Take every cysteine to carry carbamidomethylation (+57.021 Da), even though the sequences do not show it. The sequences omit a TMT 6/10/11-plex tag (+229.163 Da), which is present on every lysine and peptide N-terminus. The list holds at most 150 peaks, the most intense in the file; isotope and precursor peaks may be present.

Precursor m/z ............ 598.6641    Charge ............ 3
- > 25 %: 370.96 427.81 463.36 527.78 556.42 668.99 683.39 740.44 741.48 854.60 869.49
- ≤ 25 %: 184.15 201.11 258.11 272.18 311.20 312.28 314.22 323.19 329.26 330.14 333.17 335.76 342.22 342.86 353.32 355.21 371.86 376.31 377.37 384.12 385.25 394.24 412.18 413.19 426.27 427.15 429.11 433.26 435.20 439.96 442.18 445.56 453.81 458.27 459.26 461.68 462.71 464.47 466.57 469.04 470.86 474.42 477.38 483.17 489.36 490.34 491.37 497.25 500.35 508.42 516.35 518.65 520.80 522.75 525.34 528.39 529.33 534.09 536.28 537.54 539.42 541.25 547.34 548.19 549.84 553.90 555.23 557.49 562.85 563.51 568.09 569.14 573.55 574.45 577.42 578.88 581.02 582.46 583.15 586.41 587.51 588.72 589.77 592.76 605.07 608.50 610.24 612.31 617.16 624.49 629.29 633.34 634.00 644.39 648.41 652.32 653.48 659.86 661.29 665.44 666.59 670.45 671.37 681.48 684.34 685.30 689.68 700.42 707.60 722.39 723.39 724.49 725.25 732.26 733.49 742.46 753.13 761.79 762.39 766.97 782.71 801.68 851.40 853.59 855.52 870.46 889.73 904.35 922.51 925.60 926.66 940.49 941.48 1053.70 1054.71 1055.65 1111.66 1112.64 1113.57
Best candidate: PVLMALAEGPGAEGPR (prob. 0.99)
Elemental formula: C76[13C]4H133N20[15N]O23S | Precursor error: -0.2 ppm | Matched intensity: 78% | Bonds covered: 11 of 15 | Protein: Transcription intermediary factor 1-beta (TRIM28, Q13263) | Location: 576-591 | Observed mass: 1792.970 Da
Fragment ions: y2+ 272.18 | y3+ 329.26 | y4+ 458.27 | y5+ 529.33 | y6+ 586.41 | y7+ 683.39 | y7++ 342.22 | y8+ 740.44 | y8++ 370.96 | y9+ 869.49 | y9++ 435.20 | y10+ 940.49 | y10++ 470.86 | b3+ 539.42 | b4+ 670.45 | b6+ 854.60 | b6++ 427.81 | b7+ 925.60 | b7++ 463.36 | b8+ 1054.71 | b9+ 1111.66 | b9++ 556.42 | b11++ 633.34 | b12++ 668.99 | b13++ 733.49 | b9-H2O++ 547.34 | b11-H2O++ 624.49 | precursor-H2O+++ 592.76 | y4+ isotope 459.26 | y6+ isotope 587.51 | b4+ isotope 671.37 | y7+ isotope 684.34 | b6+ isotope 855.52 | y9+ isotope 870.46 | b7+ isotope 926.66 | y10+ isotope 941.48 | b8+ isotope 1055.65 | b9+ isotope 1112.64

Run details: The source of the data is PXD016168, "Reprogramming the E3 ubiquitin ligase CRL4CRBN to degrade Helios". In terms of species, the sample is from Homo sapiens. Sample details: run type: fraction series; strain: Jurkat; material: cells; health: T-cell acute lymphoblastic leukemia cell line; time: 4 hours; tmt channels: vehicle (DMSO) x3, ALV1 1 µM, ALV2 1 µM; fraction: 22. enzyme=trypsin. Acquisition: CID on Orbitrap Fusion Lumos. Fragment m/z values are accurate only to about 0.5.